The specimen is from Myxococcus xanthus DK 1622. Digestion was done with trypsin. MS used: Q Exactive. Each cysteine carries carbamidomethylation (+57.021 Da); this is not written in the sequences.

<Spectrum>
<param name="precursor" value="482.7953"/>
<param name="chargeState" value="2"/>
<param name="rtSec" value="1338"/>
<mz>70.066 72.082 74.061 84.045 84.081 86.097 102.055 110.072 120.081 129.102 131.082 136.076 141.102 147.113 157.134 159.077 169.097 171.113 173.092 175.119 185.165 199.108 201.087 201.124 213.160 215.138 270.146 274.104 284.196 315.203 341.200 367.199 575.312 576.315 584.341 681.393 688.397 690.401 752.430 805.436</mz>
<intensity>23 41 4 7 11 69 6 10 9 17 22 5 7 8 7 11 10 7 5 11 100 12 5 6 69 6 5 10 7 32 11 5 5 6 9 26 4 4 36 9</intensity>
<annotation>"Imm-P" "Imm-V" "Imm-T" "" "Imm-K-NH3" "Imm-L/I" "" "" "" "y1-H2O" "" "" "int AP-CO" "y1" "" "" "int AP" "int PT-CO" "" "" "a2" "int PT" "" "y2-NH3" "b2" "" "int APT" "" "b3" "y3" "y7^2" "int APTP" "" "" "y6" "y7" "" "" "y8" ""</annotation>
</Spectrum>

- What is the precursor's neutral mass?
  With 1.00728 as the proton mass, (m/z − 1.00728) × 2 = 963.576 Da.

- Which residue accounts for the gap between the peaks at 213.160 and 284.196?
  The spacing comes out at 71.036. That corresponds to alanine (A), residue mass 71.037.

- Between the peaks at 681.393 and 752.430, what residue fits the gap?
  Gap 71.037: alanine (A), residue mass 71.037.

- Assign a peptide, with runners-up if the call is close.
  VIAPTPAPAK
Probability correct: 99%
Lower-ranked matches: none